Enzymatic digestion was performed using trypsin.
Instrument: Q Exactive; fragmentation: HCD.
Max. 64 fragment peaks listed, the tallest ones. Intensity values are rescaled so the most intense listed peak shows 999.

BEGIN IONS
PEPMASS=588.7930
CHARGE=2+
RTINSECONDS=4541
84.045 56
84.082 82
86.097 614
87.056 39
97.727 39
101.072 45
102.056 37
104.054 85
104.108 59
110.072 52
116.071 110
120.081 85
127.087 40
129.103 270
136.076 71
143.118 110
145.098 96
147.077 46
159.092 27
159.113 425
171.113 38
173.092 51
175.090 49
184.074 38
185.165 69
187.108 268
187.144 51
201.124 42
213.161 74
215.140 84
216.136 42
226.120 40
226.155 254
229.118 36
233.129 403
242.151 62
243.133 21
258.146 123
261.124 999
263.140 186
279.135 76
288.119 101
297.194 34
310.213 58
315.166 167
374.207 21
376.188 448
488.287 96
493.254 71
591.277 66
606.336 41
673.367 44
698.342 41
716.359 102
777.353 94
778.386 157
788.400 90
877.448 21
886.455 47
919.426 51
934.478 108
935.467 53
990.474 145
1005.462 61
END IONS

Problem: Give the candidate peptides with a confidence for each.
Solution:
  SVAMDNAPKPF	99%

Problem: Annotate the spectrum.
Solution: 84.08 = immonium K-NH3, 87.06 = immonium N, 104.05 = immonium M, 120.08 = immonium F, 159.11 = a2, 187.11 = b2, 258.15 = b3, 263.14 = y2, 297.19 = internal APK, 374.21 = y3-NH3, 488.29 = y4, 673.37 = y6, 788.40 = y7, 919.43 = y8, 990.47 = y9